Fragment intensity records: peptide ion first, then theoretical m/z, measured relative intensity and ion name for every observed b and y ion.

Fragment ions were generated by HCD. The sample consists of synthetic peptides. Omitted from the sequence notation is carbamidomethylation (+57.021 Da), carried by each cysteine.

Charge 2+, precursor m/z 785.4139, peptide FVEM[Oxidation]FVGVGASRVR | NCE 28
175.119 (81) y1
247.144 (40) b2
376.187 (26) b3
523.222 (26) b4
524.307 (22) y10^2+
597.824 (100) y11^2+
645.379 (39) y6
662.346 (51) y12^2+
670.291 (27) b5
801.469 (59) y8
900.537 (21) y9
1047.606 (17) y10
1395.709 (20) b13

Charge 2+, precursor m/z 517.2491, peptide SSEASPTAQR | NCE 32
175.071 (17) b2
175.119 (9) y1
286.661 (7) y5^2+
303.178 (5) y2
304.114 (8) b3
572.315 (100) y5
659.347 (70) y6
730.384 (53) y7
859.427 (18) y8

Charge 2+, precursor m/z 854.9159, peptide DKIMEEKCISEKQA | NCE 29
218.114 (25) y2
244.129 (37) b2
346.208 (27) y3
357.213 (38) b3
475.251 (6) y4
488.254 (12) b4
562.283 (19) y5
617.296 (11) b5
675.367 (5) y6
676.813 (6) y11^2+
733.355 (28) y12^2+
746.363 (66) b12^2+
797.402 (25) y13^2+
810.392 (100) b13^2+
835.398 (9) y7
874.434 (17) b7
963.493 (13) y8
1034.464 (8) b8
1092.535 (14) y9
1147.549 (12) b9
1221.578 (9) y10
1352.618 (20) y11
1363.623 (16) b11
1465.703 (4) y12
1491.718 (7) b12

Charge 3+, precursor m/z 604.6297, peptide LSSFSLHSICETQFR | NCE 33
175.119 (65) y1
201.123 (83) b2
322.187 (12) y2
450.246 (19) y3
551.294 (41) y4
589.275 (93) y9^2+
645.817 (14) y10^2+
680.336 (34) y5
689.333 (45) y11^2+
762.867 (37) y12^2+
806.383 (83) y13^2+
840.367 (81) y6
849.899 (95) y14^2+
953.451 (43) y7
1040.483 (100) y8
1177.542 (53) y9

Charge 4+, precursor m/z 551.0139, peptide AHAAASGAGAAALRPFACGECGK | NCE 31
147.113 (20) y1
204.134 (8) y2
209.103 (7) b2
280.140 (8) b3
319.156 (10) b8^2+
347.667 (14) b9^2+
351.178 (13) b4
355.633 (4) y6^2+
364.165 (10) y3
383.186 (13) b10^2+
418.704 (3) b11^2+
422.215 (12) b5
509.247 (3) b6
550.229 (9) y5
566.268 (27) b7
591.263 (7) y10^2+
637.305 (10) b8
647.805 (45) y11^2+
683.324 (73) y12^2+
694.327 (45) b9
710.260 (3) y6
718.842 (100) y13^2+
746.394 (5) b17^2+
754.361 (13) y14^2+
765.364 (13) b10
782.872 (27) y15^2+
818.390 (3) y16^2+
1025.418 (7) y9

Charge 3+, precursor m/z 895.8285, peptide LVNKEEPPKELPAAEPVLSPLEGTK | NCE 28
147.113 (3) y1
213.160 (20) b2
248.160 (1) y2
305.182 (8) y3
327.203 (12) b3
434.225 (5) y4
454.248 (1) b8^2+
455.298 (6) b4
472.277 (1) y9^2+
518.295 (1) b9^2+
520.803 (53) y10^2+
582.817 (12) b10^2+
584.340 (13) b5
639.359 (22) b11^2+
644.361 (28) y6
687.885 (5) b12^2+
704.888 (29) y14^2+
713.383 (49) b6
723.404 (7) b13^2+
731.393 (32) y7
758.922 (12) b14^2+
761.430 (5) y15^2+
810.436 (10) b7
823.443 (47) b15^2+
844.477 (28) y8
871.970 (5) b16^2+
907.488 (3) b8
921.504 (5) b17^2+
938.525 (3) y18^2+
943.546 (8) y9
978.046 (5) b18^2+
987.051 (21) y19^2+
1021.562 (2) b19^2+
1040.599 (100) y10
1051.573 (3) y20^2+
1116.094 (5) y21^2+
1164.626 (4) b10
1169.641 (13) y11
1180.141 (2) y22^2+
1237.163 (4) y23^2+
1240.678 (10) y12
1277.710 (20) b11
1311.715 (5) y13
1408.768 (24) y14
1445.800 (1) b13
1516.837 (3) b14
1645.880 (11) b15

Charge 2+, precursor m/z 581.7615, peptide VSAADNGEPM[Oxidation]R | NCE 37
175.119 (19) y1
187.108 (42) b2
258.145 (16) b3
322.154 (5) y2
329.182 (5) b4
360.161 (2) y6^2+
419.207 (100) y3
444.209 (3) b5
548.250 (12) y4
605.271 (47) y5
719.314 (44) y6
834.341 (53) y7
841.369 (81) b9
905.378 (36) y8
976.415 (20) y9
1063.447 (18) y10

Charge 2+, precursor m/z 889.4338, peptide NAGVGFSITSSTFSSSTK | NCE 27
147.113 (5) y1
186.087 (49) b2
243.109 (79) b3
248.160 (2) y2
335.193 (5) y3
342.177 (30) b4
399.199 (10) b5
422.225 (8) y4
509.257 (13) y5
546.267 (13) b6
633.299 (5) b7
656.325 (10) y6
690.338 (2) y13^2+
718.849 (2) y14^2+
746.383 (3) b8
757.373 (12) y7
768.383 (6) y15^2+
796.894 (9) y16^2+
832.412 (3) y17^2+
844.405 (15) y8
847.431 (2) b9
931.437 (35) y9
1032.484 (81) y10
1145.568 (35) y11
1232.600 (70) y12
1379.669 (23) y13
1436.690 (100) y14
1535.759 (8) y15
1592.780 (7) y16

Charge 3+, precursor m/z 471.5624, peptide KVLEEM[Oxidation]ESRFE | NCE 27
148.060 (29) y1
226.119 (3) y3^2+
228.171 (11) b2
295.129 (7) y2
300.174 (5) b5^2+
341.255 (20) b3
373.691 (4) b6^2+
407.674 (11) y6^2+
438.213 (16) b7^2+
451.230 (15) y3
470.297 (17) b4
538.262 (86) y4
559.779 (13) b9^2+
599.340 (50) b5
667.305 (100) y5
746.375 (10) b6
814.340 (12) y6

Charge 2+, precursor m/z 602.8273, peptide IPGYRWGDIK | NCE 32
147.113 (32) y1
211.144 (4) b2
260.197 (57) y2
268.166 (1) b3
375.224 (1) y3
432.245 (1) y4
473.233 (5) b8^2+
497.759 (2) y8^2+
529.775 (1) b9^2+
546.285 (100) y9^2+
587.330 (2) b5
618.325 (2) y5
774.426 (2) y6
830.431 (1) b7
937.489 (2) y7
945.458 (56) b8
994.510 (16) y8
1058.542 (6) b9
1091.563 (19) y9

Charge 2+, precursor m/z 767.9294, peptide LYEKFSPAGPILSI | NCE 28
132.102 (13) y1
219.134 (83) y2
277.155 (48) b2
332.218 (35) y3
406.197 (18) b3
445.302 (1) y4
468.745 (1) b8^2+
497.256 (22) b9^2+
534.292 (11) b4
542.355 (19) y5
545.782 (100) b10^2+
599.376 (15) y6
602.324 (56) b11^2+
629.856 (1) y12^2+
658.866 (20) b12^2+
681.361 (18) b5
702.382 (18) b13^2+
711.387 (1) y13^2+
767.466 (77) y8
768.393 (49) b6
854.498 (7) y9
865.445 (4) b7
936.483 (27) b8
993.504 (73) b9
1001.567 (3) y10
1090.557 (4) b10
1129.662 (6) y11
1203.641 (66) b11
1258.704 (14) y12
1316.725 (21) b12
1403.757 (2) b13
1421.767 (2) y13

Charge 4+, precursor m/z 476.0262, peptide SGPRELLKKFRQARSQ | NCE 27
145.061 (7) b2
147.076 (13) y1
264.132 (2) b5^2+
320.674 (6) b6^2+
340.861 (3) y8^3+
377.216 (1) b7^2+
383.560 (16) y9^3+
421.254 (12) y10^3+
438.266 (8) b11^3+
441.264 (3) b8^2+
446.741 (26) y7^2+
458.949 (46) y11^3+
505.311 (4) b9^2+
510.789 (95) y8^2+
527.257 (22) b5
574.836 (100) y9^2+
585.676 (4) b15^3+
586.348 (38) y14^3+
589.305 (4) y5
605.355 (25) y15^3+
631.378 (26) y10^2+
640.341 (33) b6
753.425 (29) b7
881.520 (5) b8